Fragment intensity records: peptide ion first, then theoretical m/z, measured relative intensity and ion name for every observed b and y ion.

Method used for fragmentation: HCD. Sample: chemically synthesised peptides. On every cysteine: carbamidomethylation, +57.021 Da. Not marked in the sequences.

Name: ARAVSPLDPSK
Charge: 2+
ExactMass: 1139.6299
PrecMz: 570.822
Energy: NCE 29
mz_array: [147.113, 228.146, 234.145, 291.672, 331.198, 398.251, 405.727, 446.225, 485.283, 656.361, 695.420, 743.393, 810.447, 913.499, 994.532]
intensity_array: [9, 1, 8, 1, 75, 2, 1, 3, 5, 2, 7, 2, 100, 2, 5]
ann: ["y1", "b2", "y2", "b6++", "y3", "b4", "b8++", "y4", "b5", "y6", "b7", "y7", "b8", "y9", "b10"]

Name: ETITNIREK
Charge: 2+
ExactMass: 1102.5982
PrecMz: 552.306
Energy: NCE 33
mz_array: [147.113, 231.098, 276.155, 330.195, 344.182, 380.719, 432.257, 437.261, 445.229, 487.785, 545.341, 659.383, 760.431, 828.457, 873.515, 957.500, 974.563]
intensity_array: [4, 18, 2, 2, 2, 16, 13, 17, 1, 10, 15, 39, 100, 2, 36, 4, 4]
ann: ["y1", "b2", "y2", "y5++", "b3", "y6++", "y3", "y7++", "b4", "y8++", "y4", "y5", "y6", "b7", "y7", "b8", "y8"]

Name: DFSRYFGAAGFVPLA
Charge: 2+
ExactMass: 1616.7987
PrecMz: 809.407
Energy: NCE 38
mz_array: [203.139, 263.103, 300.192, 399.260, 472.717, 506.236, 508.235, 536.746, 669.299, 816.367, 873.389, 944.426, 1015.463, 1072.485, 1219.553, 1318.621]
intensity_array: [26, 3, 100, 5, 3, 7, 2, 1, 2, 2, 4, 9, 5, 39, 36, 13]
ann: ["y2", "b2", "y3", "y4", "b8++", "b4", "b9++", "b10++", "b5", "b6", "b7", "b8", "b9", "b10", "b11", "b12"]

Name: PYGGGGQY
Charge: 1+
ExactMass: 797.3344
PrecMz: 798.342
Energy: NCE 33
mz_array: [182.081, 261.123, 310.140, 318.145, 367.161, 375.166, 424.183, 432.188, 481.204, 489.209, 617.268]
intensity_array: [43, 24, 27, 88, 12, 100, 5, 71, 42, 59, 78]
ann: ["y1", "b2", "y2", "b3", "y3", "b4", "y4", "b5", "y5", "b6", "b7"]

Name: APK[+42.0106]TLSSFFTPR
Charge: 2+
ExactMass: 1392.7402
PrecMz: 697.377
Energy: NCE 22
mz_array: [169.097, 272.172, 339.203, 373.219, 440.250, 520.288, 553.334, 613.332, 640.366, 661.859, 667.356, 727.398, 754.388, 841.420, 874.467, 954.504, 1021.535, 1055.552, 1122.583, 1225.658]
intensity_array: [6, 30, 48, 25, 19, 12, 23, 44, 8, 100, 15, 4, 21, 50, 4, 28, 10, 56, 14, 16]
ann: ["b2", "y2", "b3", "y3", "b4", "y4", "b5", "y10++", "b6", "y11++", "y5", "b7", "y6", "y7", "b8", "y8", "b9", "y9", "b10", "y10"]

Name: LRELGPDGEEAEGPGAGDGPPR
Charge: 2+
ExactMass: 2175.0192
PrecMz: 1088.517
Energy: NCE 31
mz_array: [175.119, 369.224, 426.246, 781.420, 823.406, 880.427, 1080.507, 1209.549, 1296.607, 1395.614, 1750.788]
intensity_array: [3, 3, 100, 58, 3, 13, 16, 5, 8, 26, 32]
ann: ["y1", "y3", "y4", "b7", "y9", "y10", "y12", "y13", "b12", "y15", "b18"]

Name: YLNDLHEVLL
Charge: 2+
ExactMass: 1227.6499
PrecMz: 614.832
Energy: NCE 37
mz_array: [132.102, 245.186, 277.155, 378.687, 391.198, 443.209, 506.225, 610.356, 619.309, 756.367, 885.410, 952.510, 984.479, 1065.594]
intensity_array: [52, 50, 60, 13, 7, 22, 31, 15, 13, 56, 100, 7, 30, 3]
ann: ["y1", "y2", "b2", "b6++", "b3", "b7++", "b4", "y5", "b5", "b6", "b7", "y8", "b8", "y9"]

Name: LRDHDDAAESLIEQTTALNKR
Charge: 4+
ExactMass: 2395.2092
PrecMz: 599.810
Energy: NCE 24
mz_array: [319.156, 376.670, 402.240, 412.188, 447.707, 512.228, 530.791, 555.744, 587.333, 612.286, 643.875, 668.828, 687.391, 702.426, 733.350, 751.912, 787.431, 880.463]
intensity_array: [40, 40, 20, 80, 60, 60, 40, 40, 40, 40, 20, 20, 100, 20, 20, 80, 40, 40]
ann: ["b5++", "b6++", "y7++", "b7++", "b8++", "b9++", "y9++", "b10++", "y10++", "b11++", "y11++", "b12++", "y12++", "y6", "b13++", "y13++", "y14++", "y16++"]

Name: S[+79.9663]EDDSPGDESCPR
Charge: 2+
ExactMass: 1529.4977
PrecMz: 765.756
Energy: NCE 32
mz_array: [175.119, 272.172, 297.048, 412.075, 432.202, 459.193, 502.709, 519.234, 527.102, 614.134, 648.277, 763.304, 820.325, 917.378, 1004.410, 1119.437, 1234.464]
intensity_array: [1, 11, 1, 1, 5, 23, 5, 11, 1, 3, 15, 7, 16, 100, 20, 14, 6]
ann: ["y1", "y2", "b2", "b3", "y3", "y8++", "y9++", "y4", "b4", "b5", "y5", "y6", "y7", "y8", "y9", "y10", "y11"]

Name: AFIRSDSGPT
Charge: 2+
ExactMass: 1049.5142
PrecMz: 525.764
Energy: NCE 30
mz_array: [120.066, 217.118, 219.113, 274.140, 361.172, 417.709, 466.235, 488.298, 690.357, 719.332, 777.389, 832.416, 834.410, 979.484]
intensity_array: [7, 53, 9, 6, 1, 2, 2, 5, 15, 9, 14, 23, 100, 2]
ann: ["y1", "y2", "b2", "y3", "y4", "b8++", "b9++", "b4", "b6", "y7", "b7", "y8", "b8", "y9"]